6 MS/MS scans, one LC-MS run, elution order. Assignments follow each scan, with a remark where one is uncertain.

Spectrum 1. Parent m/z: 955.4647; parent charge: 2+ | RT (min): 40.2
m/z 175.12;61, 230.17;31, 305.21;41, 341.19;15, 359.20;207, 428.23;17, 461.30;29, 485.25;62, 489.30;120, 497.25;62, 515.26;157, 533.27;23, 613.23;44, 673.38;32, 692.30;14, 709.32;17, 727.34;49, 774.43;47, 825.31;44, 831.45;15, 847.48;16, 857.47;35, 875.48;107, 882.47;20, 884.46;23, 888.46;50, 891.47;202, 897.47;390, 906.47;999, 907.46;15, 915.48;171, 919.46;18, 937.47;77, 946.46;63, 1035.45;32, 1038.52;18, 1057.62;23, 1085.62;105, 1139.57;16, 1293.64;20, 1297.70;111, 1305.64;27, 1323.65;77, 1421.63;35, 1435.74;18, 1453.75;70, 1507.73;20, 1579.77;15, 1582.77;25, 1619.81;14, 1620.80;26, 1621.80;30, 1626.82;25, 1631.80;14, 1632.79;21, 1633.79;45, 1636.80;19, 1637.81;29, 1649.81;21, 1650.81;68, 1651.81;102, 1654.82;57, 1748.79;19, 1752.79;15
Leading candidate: [TMTpro]-PSPSTTPLPDSS[Phospho]PSR
P(correct): 0.95
PTMs: a TMTpro tag on the N-terminus and phosphorylation on S12
Order not shown by the fragments: P1-S2, P3-S4, P7-L8, P9-D10, S11-S12, P13-S14
What each peak is:
m/z 175.12;61 <y(1)>, 230.17;31 <unassigned>, 305.21;41 <whole tag>, 341.19;15 <y(3)-H2O>, 359.20;207 <y(3)>, 428.23;17 <y(4)-H3PO4>, 461.30;29 <a(2)>, 485.25;62 <unassigned>, 489.30;120 <b(2)>, 497.25;62 <unassigned>, 515.26;157 <y(5)-H3PO4>, 533.27;23 <unassigned>, 613.23;44 <y(5)>, 673.38;32 <b(4)>, 692.30;14 <unassigned>, 709.32;17 <unassigned>, 727.34;49 <y(7)-H3PO4>, 774.43;47 <b(5)>, 825.31;44 <y(7)>, 831.45;15 <unassigned>, 847.48;16 <a(6)>, 857.47;35 <b(6)-H2O>, 875.48;107 <b(6)>, 882.47;20 <unassigned>, 884.46;23 <unassigned>, 888.46;50 <unassigned>, 891.47;202 <unassigned>, 897.47;390 <unassigned>, 906.47;999 <parent-H3PO4(2+)>, 907.46;15 <unassigned>, 915.48;171 <unassigned>, 919.46;18 <unassigned>, 937.47;77 <y(9)-H3PO4>, 946.46;63 <parent-H2O(2+)>, 1035.45;32 <y(9)>, 1038.52;18 <y(10)-H3PO4>, 1057.62;23 <a(8)>, 1085.62;105 <b(8)>, 1139.57;16 <y(11)-H3PO4>, 1293.64;20 <unassigned>, 1297.70;111 <b(10)>, 1305.64;27 <unassigned>, 1323.65;77 <y(13)-H3PO4>, 1421.63;35 <y(13)>, 1435.74;18 <unassigned>, 1453.75;70 <b(12)-H3PO4>, 1507.73;20 <unassigned>, 1579.77;15 <unassigned>, 1582.77;25 <unassigned>, 1619.81;14 <unassigned>, 1620.80;26 <unassigned>, 1621.80;30 <unassigned>, 1626.82;25 <unassigned>, 1631.80;14 <unassigned>, 1632.79;21 <unassigned>, 1633.79;45 <unassigned>, 1636.80;19 <unassigned>, 1637.81;29 <unassigned>, 1649.81;21 <unassigned>, 1650.81;68 <unassigned>, 1651.81;102 <unassigned>, 1654.82;57 <unassigned>, 1748.79;19 <unassigned>, 1752.79;15 <unassigned>

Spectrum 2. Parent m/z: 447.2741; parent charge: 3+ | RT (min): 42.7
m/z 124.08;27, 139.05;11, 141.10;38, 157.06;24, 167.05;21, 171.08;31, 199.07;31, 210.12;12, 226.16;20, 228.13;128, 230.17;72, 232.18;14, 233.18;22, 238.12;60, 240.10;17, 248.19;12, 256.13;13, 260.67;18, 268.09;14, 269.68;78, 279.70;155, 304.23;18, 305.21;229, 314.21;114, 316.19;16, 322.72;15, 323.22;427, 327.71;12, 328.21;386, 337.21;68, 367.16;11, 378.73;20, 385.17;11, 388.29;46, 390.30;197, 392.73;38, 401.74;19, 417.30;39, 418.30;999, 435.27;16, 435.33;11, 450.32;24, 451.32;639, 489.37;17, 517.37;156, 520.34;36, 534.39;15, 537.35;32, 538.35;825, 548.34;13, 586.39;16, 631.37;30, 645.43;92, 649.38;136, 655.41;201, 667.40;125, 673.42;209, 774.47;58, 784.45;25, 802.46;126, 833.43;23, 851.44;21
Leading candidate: [TMTpro]-LVS[Dehydrated]SESK[TMTpro]
P(correct): 0.55
Other contenders: [TMTpro]-LVSS[Dehydrated]ESK[TMTpro] (confidence 0.35)
These differ only in where the modification sits.
What each peak is (top candidate):
m/z 124.08;27 <unassigned>, 139.05;11 <int S[Dehydrated]S-H2O>, 141.10;38 <unassigned>, 157.06;24 <int S[Dehydrated]S>, 167.05;21 <unassigned>, 171.08;31 <unassigned>, 199.07;31 <unassigned>, 210.12;12 <unassigned>, 226.16;20 <y(1)(2+)>, 228.13;128 <unassigned>, 230.17;72 <unassigned>, 232.18;14 <unassigned>, 233.18;22 <unassigned>, 238.12;60 <int VS[Dehydrated]S-H2O>, 240.10;17 <unassigned>, 248.19;12 <unassigned>, 256.13;13 <int VS[Dehydrated]S>, 260.67;18 <y(2)-H2O(2+)>, 268.09;14 <unassigned>, 269.68;78 <y(2)(2+)>, 279.70;155 <unassigned>, 304.23;18 <unassigned>, 305.21;229 <whole tag>, 314.21;114 <unassigned>, 316.19;16 <unassigned>, 322.72;15 <unassigned>, 323.22;427 <unassigned>, 327.71;12 <unassigned>, 328.21;386 <unassigned>, 337.21;68 <unassigned>, 367.16;11 <unassigned>, 378.73;20 <unassigned>, 385.17;11 <int VS[Dehydrated]SE>, 388.29;46 <unassigned>, 390.30;197 <a(1)>, 392.73;38 <unassigned>, 401.74;19 <unassigned>, 417.30;39 <unassigned>, 418.30;999 <b(1)>, 435.27;16 <unassigned>, 435.33;11 <unassigned>, 450.32;24 <unassigned>, 451.32;639 <y(1)>, 489.37;17 <a(2)>, 517.37;156 <b(2)>, 520.34;36 <y(2)-H2O>, 534.39;15 <unassigned>, 537.35;32 <unassigned>, 538.35;825 <y(2)>, 548.34;13 <unassigned>, 586.39;16 <b(3)>, 631.37;30 <unassigned>, 645.43;92 <a(4)>, 649.38;136 <y(3)-H2O>, 655.41;201 <b(4)-H2O>, 667.40;125 <y(3)>, 673.42;209 <b(4)>, 774.47;58 <a(5)>, 784.45;25 <b(5)-H2O>, 802.46;126 <b(5)>, 833.43;23 <unassigned>, 851.44;21 <unassigned>

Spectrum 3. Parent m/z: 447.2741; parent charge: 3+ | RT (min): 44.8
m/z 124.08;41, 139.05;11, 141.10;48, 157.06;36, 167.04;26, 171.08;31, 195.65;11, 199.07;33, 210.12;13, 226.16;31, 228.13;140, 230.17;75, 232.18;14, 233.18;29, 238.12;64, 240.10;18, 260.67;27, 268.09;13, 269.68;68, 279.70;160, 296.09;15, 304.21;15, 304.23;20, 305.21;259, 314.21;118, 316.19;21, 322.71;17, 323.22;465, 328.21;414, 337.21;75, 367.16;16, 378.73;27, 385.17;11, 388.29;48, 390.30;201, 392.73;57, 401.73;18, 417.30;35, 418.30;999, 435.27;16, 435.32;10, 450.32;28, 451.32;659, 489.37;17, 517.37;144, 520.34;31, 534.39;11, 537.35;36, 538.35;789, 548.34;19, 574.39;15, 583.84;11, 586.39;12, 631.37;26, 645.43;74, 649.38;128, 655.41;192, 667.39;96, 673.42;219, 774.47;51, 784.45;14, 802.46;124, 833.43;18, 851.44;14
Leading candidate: [TMTpro]-LVS[Dehydrated]SESK[TMTpro]
P(correct): 0.55
Other contenders: [TMTpro]-LVSS[Dehydrated]ESK[TMTpro] (confidence 0.35)
These differ only in where the modification sits.
What each peak is (top candidate):
m/z 124.08;41 <unassigned>, 139.05;11 <int S[Dehydrated]S-H2O>, 141.10;48 <unassigned>, 157.06;36 <int S[Dehydrated]S>, 167.04;26 <unassigned>, 171.08;31 <unassigned>, 195.65;11 <unassigned>, 199.07;33 <unassigned>, 210.12;13 <unassigned>, 226.16;31 <y(1)(2+)>, 228.13;140 <unassigned>, 230.17;75 <unassigned>, 232.18;14 <unassigned>, 233.18;29 <unassigned>, 238.12;64 <unassigned>, 240.10;18 <unassigned>, 260.67;27 <y(2)-H2O(2+)>, 268.09;13 <unassigned>, 269.68;68 <y(2)(2+)>, 279.70;160 <unassigned>, 296.09;15 <unassigned>, 304.21;15 <unassigned>, 304.23;20 <unassigned>, 305.21;259 <whole tag>, 314.21;118 <unassigned>, 316.19;21 <unassigned>, 322.71;17 <unassigned>, 323.22;465 <unassigned>, 328.21;414 <unassigned>, 337.21;75 <unassigned>, 367.16;16 <unassigned>, 378.73;27 <unassigned>, 385.17;11 <int VS[Dehydrated]SE>, 388.29;48 <unassigned>, 390.30;201 <a(1)>, 392.73;57 <unassigned>, 401.73;18 <unassigned>, 417.30;35 <unassigned>, 418.30;999 <b(1)>, 435.27;16 <unassigned>, 435.32;10 <unassigned>, 450.32;28 <unassigned>, 451.32;659 <y(1)>, 489.37;17 <a(2)>, 517.37;144 <b(2)>, 520.34;31 <y(2)-H2O>, 534.39;11 <unassigned>, 537.35;36 <unassigned>, 538.35;789 <y(2)>, 548.34;19 <unassigned>, 574.39;15 <unassigned>, 583.84;11 <unassigned>, 586.39;12 <b(3)>, 631.37;26 <unassigned>, 645.43;74 <a(4)>, 649.38;128 <y(3)-H2O>, 655.41;192 <b(4)-H2O>, 667.39;96 <y(3)>, 673.42;219 <b(4)>, 774.47;51 <a(5)>, 784.45;14 <b(5)-H2O>, 802.46;124 <b(5)>, 833.43;18 <unassigned>, 851.44;14 <unassigned>

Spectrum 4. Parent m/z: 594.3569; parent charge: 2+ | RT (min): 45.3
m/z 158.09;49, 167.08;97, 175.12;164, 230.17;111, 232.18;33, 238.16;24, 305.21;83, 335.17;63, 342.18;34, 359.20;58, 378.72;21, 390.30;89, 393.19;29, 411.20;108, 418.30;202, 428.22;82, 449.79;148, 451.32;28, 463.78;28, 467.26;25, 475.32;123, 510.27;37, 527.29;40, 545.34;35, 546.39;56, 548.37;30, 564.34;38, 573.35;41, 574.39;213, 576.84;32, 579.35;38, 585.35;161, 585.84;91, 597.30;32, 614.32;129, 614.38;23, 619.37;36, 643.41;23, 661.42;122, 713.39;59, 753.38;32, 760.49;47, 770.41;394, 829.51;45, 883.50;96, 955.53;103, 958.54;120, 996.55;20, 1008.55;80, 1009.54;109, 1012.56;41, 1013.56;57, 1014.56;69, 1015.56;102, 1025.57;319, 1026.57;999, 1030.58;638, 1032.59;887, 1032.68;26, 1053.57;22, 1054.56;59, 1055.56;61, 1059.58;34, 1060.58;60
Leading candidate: [TMTpro]-LGVSVS[Dehydrated]PSR
P(correct): 0.90
PTMs: a TMTpro tag on the N-terminus and dehydration on S6
Order not shown by the fragments: P7-S8
What each peak is:
m/z 158.09;49 <y(1)-NH3>, 167.08;97 <unassigned>, 175.12;164 <y(1)>, 230.17;111 <unassigned>, 232.18;33 <unassigned>, 238.16;24 <unassigned>, 305.21;83 <whole tag>, 335.17;63 <unassigned>, 342.18;34 <y(3)-NH3>, 359.20;58 <y(3)>, 378.72;21 <unassigned>, 390.30;89 <a(1)>, 393.19;29 <unassigned>, 411.20;108 <y(4)-NH3>, 418.30;202 <b(1)>, 428.22;82 <y(4)>, 449.79;148 <unassigned>, 451.32;28 <unassigned>, 463.78;28 <unassigned>, 467.26;25 <unassigned>, 475.32;123 <b(2)>, 510.27;37 <y(5)-NH3>, 527.29;40 <y(5)>, 545.34;35 <unassigned>, 546.39;56 <a(3)>, 548.37;30 <unassigned>, 564.34;38 <unassigned>, 573.35;41 <unassigned>, 574.39;213 <b(3)>, 576.84;32 <unassigned>, 579.35;38 <unassigned>, 585.35;161 <parent-H2O(2+)>, 585.84;91 <parent-NH3(2+)>, 597.30;32 <y(6)-NH3>, 614.32;129 <y(6)>, 614.38;23 <unassigned>, 619.37;36 <unassigned>, 643.41;23 <b(4)-H2O>, 661.42;122 <b(4)>, 713.39;59 <y(7)>, 753.38;32 <y(8)-NH3>, 760.49;47 <b(5)>, 770.41;394 <y(8)>, 829.51;45 <b(6)>, 883.50;96 <unassigned>, 955.53;103 <unassigned>, 958.54;120 <unassigned>, 996.55;20 <unassigned>, 1008.55;80 <unassigned>, 1009.54;109 <unassigned>, 1012.56;41 <unassigned>, 1013.56;57 <unassigned>, 1014.56;69 <unassigned>, 1015.56;102 <unassigned>, 1025.57;319 <unassigned>, 1026.57;999 <unassigned>, 1030.58;638 <unassigned>, 1032.59;887 <unassigned>, 1032.68;26 <unassigned>, 1053.57;22 <unassigned>, 1054.56;59 <unassigned>, 1055.56;61 <unassigned>, 1059.58;34 <unassigned>, 1060.58;60 <unassigned>

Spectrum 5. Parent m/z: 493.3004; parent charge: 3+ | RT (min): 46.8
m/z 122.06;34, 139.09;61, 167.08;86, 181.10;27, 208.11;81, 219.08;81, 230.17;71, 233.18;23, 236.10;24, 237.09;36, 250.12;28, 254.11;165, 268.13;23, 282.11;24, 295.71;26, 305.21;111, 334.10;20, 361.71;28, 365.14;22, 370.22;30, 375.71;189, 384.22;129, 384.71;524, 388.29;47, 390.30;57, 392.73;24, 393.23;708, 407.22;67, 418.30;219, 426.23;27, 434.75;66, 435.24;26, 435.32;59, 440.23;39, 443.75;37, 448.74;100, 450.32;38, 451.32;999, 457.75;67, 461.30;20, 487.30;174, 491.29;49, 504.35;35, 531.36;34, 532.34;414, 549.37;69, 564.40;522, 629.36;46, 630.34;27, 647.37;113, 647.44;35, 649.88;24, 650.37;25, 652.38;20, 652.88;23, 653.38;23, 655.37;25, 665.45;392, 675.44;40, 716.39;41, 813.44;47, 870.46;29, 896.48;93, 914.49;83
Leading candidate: [TMTpro]-LNDS[Dehydrated]PTLK[TMTpro]
P(correct): 0.85
PTMs: a TMTpro tag on the N-terminus, dehydration on S4 and a TMTpro tag on K8
Order not shown by the fragments: none
What each peak is:
m/z 122.06;34 <unassigned>, 139.09;61 <int S[Dehydrated]P-CO>, 167.08;86 <int S[Dehydrated]P>, 181.10;27 <unassigned>, 208.11;81 <unassigned>, 219.08;81 <unassigned>, 230.17;71 <unassigned>, 233.18;23 <unassigned>, 236.10;24 <unassigned>, 237.09;36 <unassigned>, 250.12;28 <int S[Dehydrated]PT-H2O>, 254.11;165 <unassigned>, 268.13;23 <int S[Dehydrated]PT>, 282.11;24 <int DS[Dehydrated]P>, 295.71;26 <unassigned>, 305.21;111 <whole tag>, 334.10;20 <unassigned>, 361.71;28 <unassigned>, 365.14;22 <unassigned>, 370.22;30 <unassigned>, 375.71;189 <unassigned>, 384.22;129 <unassigned>, 384.71;524 <unassigned>, 388.29;47 <unassigned>, 390.30;57 <a(1)>, 392.73;24 <unassigned>, 393.23;708 <unassigned>, 407.22;67 <unassigned>, 418.30;219 <b(1)>, 426.23;27 <unassigned>, 434.75;66 <unassigned>, 435.24;26 <unassigned>, 435.32;59 <unassigned>, 440.23;39 <unassigned>, 443.75;37 <unassigned>, 448.74;100 <unassigned>, 450.32;38 <unassigned>, 451.32;999 <y(1)>, 457.75;67 <unassigned>, 461.30;20 <unassigned>, 487.30;174 <parent-H2O(3+)>, 491.29;49 <unassigned>, 504.35;35 <a(2)>, 531.36;34 <unassigned>, 532.34;414 <b(2)>, 549.37;69 <unassigned>, 564.40;522 <y(2)>, 629.36;46 <b(3)-H2O>, 630.34;27 <b(3)-NH3>, 647.37;113 <b(3)>, 647.44;35 <y(3)-H2O>, 649.88;24 <unassigned>, 650.37;25 <unassigned>, 652.38;20 <unassigned>, 652.88;23 <unassigned>, 653.38;23 <unassigned>, 655.37;25 <unassigned>, 665.45;392 <y(3)>, 675.44;40 <unassigned>, 716.39;41 <b(4)>, 813.44;47 <b(5)>, 870.46;29 <unassigned>, 896.48;93 <b(6)-H2O>, 914.49;83 <b(6)>

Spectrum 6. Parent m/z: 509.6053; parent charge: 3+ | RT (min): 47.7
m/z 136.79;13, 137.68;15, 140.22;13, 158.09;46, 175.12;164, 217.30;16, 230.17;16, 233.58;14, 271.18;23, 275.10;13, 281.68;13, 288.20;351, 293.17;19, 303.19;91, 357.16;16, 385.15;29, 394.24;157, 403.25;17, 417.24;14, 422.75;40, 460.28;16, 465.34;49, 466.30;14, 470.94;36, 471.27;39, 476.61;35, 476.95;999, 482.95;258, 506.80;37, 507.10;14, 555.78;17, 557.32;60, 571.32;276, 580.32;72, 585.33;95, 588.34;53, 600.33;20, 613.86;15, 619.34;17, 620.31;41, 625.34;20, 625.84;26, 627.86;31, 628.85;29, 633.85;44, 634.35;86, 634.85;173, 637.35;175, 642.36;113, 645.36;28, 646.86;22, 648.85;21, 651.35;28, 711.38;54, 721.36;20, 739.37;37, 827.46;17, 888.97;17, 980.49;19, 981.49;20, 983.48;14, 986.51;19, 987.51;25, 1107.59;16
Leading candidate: [TMTpro]-SGRLS[Phospho]GPAELR
P(correct): 0.99
PTMs: a TMTpro tag on the N-terminus and phosphorylation on S5
Order not shown by the fragments: S1-R3, L4-S5, P7-A8
What each peak is:
m/z 136.79;13 <unassigned>, 137.68;15 <unassigned>, 140.22;13 <unassigned>, 158.09;46 <y(1)-NH3>, 175.12;164 <y(1)>, 217.30;16 <unassigned>, 230.17;16 <unassigned>, 233.58;14 <unassigned>, 271.18;23 <y(2)-NH3>, 275.10;13 <unassigned>, 281.68;13 <unassigned>, 288.20;351 <y(2)>, 293.17;19 <y(5)(2+)>, 303.19;91 <b(3)(2+)>, 357.16;16 <unassigned>, 385.15;29 <unassigned>, 394.24;157 <b(5)-H3PO4(2+)>, 403.25;17 <unassigned>, 417.24;14 <y(3)>, 422.75;40 <b(6)-H3PO4(2+)>, 460.28;16 <unassigned>, 465.34;49 <unassigned>, 466.30;14 <unassigned>, 470.94;36 <unassigned>, 471.27;39 <b(7)-H3PO4(2+)>, 476.61;35 <unassigned>, 476.95;999 <parent-H3PO4(3+)>, 482.95;258 <unassigned>, 506.80;37 <b(8)-H3PO4(2+)>, 507.10;14 <unassigned>, 555.78;17 <b(8)(2+)>, 557.32;60 <unassigned>, 571.32;276 <b(9)-H3PO4(2+)>, 580.32;72 <unassigned>, 585.33;95 <y(5)>, 588.34;53 <b(3)-NH3>, 600.33;20 <unassigned>, 613.86;15 <unassigned>, 619.34;17 <unassigned>, 620.31;41 <b(9)(2+)>, 625.34;20 <unassigned>, 625.84;26 <unassigned>, 627.86;31 <b(10)-H3PO4(2+)>, 628.85;29 <unassigned>, 633.85;44 <unassigned>, 634.35;86 <unassigned>, 634.85;173 <unassigned>, 637.35;175 <unassigned>, 642.36;113 <y(6)>, 645.36;28 <unassigned>, 646.86;22 <unassigned>, 648.85;21 <unassigned>, 651.35;28 <unassigned>, 711.38;54 <y(7)-H3PO4>, 721.36;20 <unassigned>, 739.37;37 <unassigned>, 827.46;17 <unassigned>, 888.97;17 <unassigned>, 980.49;19 <unassigned>, 981.49;20 <unassigned>, 983.48;14 <unassigned>, 986.51;19 <unassigned>, 987.51;25 <unassigned>, 1107.59;16 <unassigned>

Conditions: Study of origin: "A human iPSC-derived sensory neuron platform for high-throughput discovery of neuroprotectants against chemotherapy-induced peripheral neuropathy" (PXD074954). Sample origin: Homo sapiens. SDS lysis, reduction/alkylation, methanol/chloroform precipitation, Lys-C/trypsin digestion, Fe-NTA phosphopeptide enrichment, TMTpro 18plex labelling, high-pH reversed-phase fractionation into 24 fractions, LC-MS/MS on Orbitrap Ascend. Digestion: trypsin. Spectra were recorded on Orbitrap Ascend using HCD fragmentation.